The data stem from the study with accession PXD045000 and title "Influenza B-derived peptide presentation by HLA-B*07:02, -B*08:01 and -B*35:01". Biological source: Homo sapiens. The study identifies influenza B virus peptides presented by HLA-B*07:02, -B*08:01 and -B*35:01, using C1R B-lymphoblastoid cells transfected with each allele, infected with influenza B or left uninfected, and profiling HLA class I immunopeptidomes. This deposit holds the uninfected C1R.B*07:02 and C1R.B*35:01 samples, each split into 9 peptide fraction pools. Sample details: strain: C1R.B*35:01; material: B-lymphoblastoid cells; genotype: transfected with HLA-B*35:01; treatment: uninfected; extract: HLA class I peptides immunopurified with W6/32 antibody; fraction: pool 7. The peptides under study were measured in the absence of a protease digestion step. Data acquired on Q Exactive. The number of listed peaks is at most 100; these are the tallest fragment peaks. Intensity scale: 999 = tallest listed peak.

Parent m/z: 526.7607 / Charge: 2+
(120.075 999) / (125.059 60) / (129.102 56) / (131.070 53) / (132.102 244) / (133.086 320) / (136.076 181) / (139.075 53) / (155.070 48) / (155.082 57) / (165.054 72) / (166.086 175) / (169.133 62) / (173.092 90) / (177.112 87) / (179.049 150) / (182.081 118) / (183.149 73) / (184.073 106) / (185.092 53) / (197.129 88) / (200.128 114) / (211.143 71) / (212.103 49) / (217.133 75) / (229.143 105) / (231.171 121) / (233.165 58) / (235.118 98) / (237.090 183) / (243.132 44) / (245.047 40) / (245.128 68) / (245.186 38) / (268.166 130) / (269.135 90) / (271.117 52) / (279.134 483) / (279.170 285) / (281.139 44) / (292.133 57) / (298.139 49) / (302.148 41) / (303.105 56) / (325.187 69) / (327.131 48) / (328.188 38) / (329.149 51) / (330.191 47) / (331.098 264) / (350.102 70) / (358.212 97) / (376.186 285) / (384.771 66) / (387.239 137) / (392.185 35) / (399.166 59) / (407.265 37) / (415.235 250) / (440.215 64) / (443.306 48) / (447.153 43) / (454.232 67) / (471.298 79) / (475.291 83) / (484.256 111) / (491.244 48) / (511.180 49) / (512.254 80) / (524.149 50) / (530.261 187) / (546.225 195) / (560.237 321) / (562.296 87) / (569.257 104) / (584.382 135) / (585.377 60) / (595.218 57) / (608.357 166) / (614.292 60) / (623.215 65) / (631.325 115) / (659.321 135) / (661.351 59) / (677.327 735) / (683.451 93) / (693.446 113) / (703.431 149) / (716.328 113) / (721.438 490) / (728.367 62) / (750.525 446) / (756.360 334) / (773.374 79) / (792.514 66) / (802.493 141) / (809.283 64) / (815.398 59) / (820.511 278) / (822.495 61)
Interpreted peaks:
182.081: y1+ +Y
279.134: y2+ +P
376.186: y3+ +P
245.128: b2+ +FP
302.148: b3+ +G
415.235: b4+ +L
562.296: b5+ +F
677.327: b6+ +D
659.321: b6-H2O+
756.360: b7-H2O+
217.133: a2+
387.239: a4+
268.166: internal PGL
530.261: internal PGLFD
136.076: imm. Y
Candidate: FPGLFDPPY [99%]
Modified residues: none
Elemental formula: C54H69N9O13
Error: +5.1 ppm
Share of listed intensity explained: 25%
Backbone bonds with an ion: 7 of 8
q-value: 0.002
Species: Homo sapiens
Order not shown by the fragments: F1-P2